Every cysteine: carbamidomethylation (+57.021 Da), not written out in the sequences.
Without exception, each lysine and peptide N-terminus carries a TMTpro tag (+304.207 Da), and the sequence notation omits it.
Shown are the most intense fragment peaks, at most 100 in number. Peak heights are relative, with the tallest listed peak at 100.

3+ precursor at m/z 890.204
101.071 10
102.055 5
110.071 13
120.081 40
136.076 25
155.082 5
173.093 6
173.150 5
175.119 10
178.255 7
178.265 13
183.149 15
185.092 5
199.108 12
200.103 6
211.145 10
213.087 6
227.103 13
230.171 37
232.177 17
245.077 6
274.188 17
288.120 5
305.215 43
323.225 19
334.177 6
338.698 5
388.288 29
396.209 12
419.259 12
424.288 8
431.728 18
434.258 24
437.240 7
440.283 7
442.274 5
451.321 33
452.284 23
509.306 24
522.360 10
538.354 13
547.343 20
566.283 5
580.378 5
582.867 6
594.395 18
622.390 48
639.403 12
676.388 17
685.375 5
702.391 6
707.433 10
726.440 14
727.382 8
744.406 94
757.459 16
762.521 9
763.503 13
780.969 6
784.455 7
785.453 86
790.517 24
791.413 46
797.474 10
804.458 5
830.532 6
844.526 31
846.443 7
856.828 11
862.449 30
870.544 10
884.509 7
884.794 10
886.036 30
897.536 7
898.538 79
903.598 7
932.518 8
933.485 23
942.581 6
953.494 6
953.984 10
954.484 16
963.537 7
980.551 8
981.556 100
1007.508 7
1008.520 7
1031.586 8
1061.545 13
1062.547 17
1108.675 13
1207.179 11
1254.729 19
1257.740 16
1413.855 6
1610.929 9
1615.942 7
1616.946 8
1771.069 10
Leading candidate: FGLYLPLFKPSASTSK, probability 99%
Elemental formula: C109[13C]21H205N21[15N]6O31; Calculated monoisotopic mass: 2667.5821 Da; Intensity explained: 48%; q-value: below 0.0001; Source protein: Electrogenic aspartate/glutamate antiporter SLC25A13, mitochondrial (Slc25a13, Q9QXX4); Position in protein: 655-670; Precursor neutral mass: 2667.590 Da
Fragment ions:
120.081	imm. F
136.076	imm. Y
183.149	internal LP-CO
185.092	internal PS
211.145	internal LP
305.215	whole tag
334.177	internal GLY
424.288	a1
451.321	y1
452.284	b1
509.306	b2
538.354	y2
580.378	internal FK
594.395	a3
622.390	b3
639.403	y3
707.433	y8^2
726.440	y4
757.459	a4
780.969	y9^2
785.453	b4
790.517	internal PLFK
797.474	y5
844.526	b9^2
870.544	a5
884.509	y6
886.036	y11^2
898.538	b5
942.581	y12^2
963.537	y7-H2O
981.556	y7
1108.675	b7
1413.855	y8
1771.069	y11

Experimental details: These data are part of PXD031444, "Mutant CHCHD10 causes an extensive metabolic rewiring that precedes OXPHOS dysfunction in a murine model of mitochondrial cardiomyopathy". Source organism: Mus musculus. Experimental condition: material: heart. The digest was prepared with trypsin. Fragmentation by HCD; spectra measured on Orbitrap Fusion Lumos.